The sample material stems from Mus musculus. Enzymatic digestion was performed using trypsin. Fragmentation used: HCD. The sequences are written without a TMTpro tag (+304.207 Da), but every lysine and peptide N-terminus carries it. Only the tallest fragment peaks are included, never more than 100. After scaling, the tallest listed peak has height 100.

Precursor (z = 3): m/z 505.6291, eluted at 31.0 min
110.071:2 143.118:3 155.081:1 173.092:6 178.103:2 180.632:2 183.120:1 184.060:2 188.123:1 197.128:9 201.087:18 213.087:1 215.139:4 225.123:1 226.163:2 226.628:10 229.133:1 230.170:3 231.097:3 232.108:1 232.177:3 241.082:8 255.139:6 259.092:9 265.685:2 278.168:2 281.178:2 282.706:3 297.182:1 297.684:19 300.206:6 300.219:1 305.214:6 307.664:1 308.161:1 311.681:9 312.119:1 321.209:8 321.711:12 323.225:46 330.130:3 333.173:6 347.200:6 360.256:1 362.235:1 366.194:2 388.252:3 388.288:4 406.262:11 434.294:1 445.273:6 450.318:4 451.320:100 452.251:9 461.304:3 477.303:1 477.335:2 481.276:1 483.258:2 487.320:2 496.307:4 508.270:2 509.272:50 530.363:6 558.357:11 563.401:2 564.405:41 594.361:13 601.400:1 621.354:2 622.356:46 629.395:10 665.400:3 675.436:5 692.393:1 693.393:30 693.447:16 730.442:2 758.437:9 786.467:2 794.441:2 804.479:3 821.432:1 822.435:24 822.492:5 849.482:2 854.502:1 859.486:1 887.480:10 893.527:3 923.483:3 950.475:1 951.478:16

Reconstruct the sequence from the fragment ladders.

With a charge of 3+, the precursor at m/z 505.6291 amounts to 1513.865 Da as a neutral molecule.

Stepping through the y ions from the C-terminus, beginning from water plus a proton (19.018):
y1 451.320: +432.302 = K(+304.21)
y2 564.405: +113.085 = L/I
y3 693.447: +129.042 = E
y4 822.492: +129.045 = E
y5 893.527: +71.035 = A
MH+ - last y ion: 621.35 = possibly M + W, after taking off the terminal +304.21

b-ion series, N-terminus onward, starting at 1.007 (a proton):
b1 452.251: +451.244 = M(+15.99) with the terminal +304.21
b2 509.272: +57.021 = G
b3 622.356: +113.084 = L/I
b4 693.393: +71.037 = A
b5 822.435: +129.042 = E
b6 951.478: +129.043 = E
Difference between MH+ less water and the last b ion: 545.38 = possibly K(+304.21) + L/I

matched_peptide = M[Oxidation]GLAEEIK; calculated_mass = 1513.867 Da. These steps cannot tell L from I.

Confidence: 0.99
Annotation: 451.320: y1 | 226.163: y1++ | 564.405: y2 | 282.706: y2++ | 693.447: y3 | 822.492: y4 | 893.527: y5 | 452.251: b1 | 509.272: b2 | 622.356: b3 | 693.393: b4 | 822.435: b5 | 951.478: b6 | 434.294: y1-NH3 | 675.436: y3-H2O | 804.479: y4-H2O | 445.273: b2-CH4SO | 558.357: b3-CH4SO | 629.395: b4-CH4SO | 758.437: b5-CH4SO | 887.480: b6-CH4SO | 481.276: a2 | 594.361: a3 | 665.400: a4 | 794.441: a5 | 923.483: a6 | 173.092: int. AE-CO | 201.087: int. AE | 231.097: int. EE-CO | 241.082: int. EE-H2O | 259.092: int. EE | 312.119: int. AEE-H2O | 330.130: int. AEE | 305.214: whole tag